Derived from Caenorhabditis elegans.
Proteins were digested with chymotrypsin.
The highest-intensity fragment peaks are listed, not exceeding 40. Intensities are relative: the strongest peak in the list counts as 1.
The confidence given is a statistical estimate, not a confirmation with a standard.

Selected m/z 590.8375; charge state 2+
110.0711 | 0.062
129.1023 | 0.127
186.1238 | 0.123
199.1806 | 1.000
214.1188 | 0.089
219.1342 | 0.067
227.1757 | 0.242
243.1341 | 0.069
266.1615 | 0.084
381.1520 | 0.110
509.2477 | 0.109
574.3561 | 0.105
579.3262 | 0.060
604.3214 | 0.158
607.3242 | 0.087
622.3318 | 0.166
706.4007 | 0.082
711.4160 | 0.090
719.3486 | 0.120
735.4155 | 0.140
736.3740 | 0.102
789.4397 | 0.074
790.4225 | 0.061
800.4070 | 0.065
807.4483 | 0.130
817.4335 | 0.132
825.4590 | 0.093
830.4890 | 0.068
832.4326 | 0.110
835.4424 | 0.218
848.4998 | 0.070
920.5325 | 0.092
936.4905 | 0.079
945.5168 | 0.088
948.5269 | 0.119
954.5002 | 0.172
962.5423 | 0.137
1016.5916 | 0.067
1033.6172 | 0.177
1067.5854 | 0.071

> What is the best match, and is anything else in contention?
LIENHKINVT (0.99)

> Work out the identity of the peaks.
110.0711 -> immonium H | 186.1238 -> int. NV-CO | 199.1806 -> a_2 | 214.1188 -> int. NV | 219.1342 -> y_2 | 227.1757 -> b_2 | 243.1341 -> int. IE | 266.1615 -> int. HK | 381.1520 -> int. ENH | 509.2477 -> int. ENHK | 574.3561 -> y_5 | 579.3262 -> a_5 | 607.3242 -> b_5 | 711.4160 -> y_6 | 735.4155 -> b_6 | 807.4483 -> y_7-H2O | 825.4590 -> y_7 | 830.4890 -> b_7-H2O | 848.4998 -> b_7 | 936.4905 -> y_8-H2O | 945.5168 -> b_8-NH3 | 954.5002 -> y_8 | 962.5423 -> b_8 | 1067.5854 -> y_9

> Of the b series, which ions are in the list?
b2, b5, b6, b7 and b8.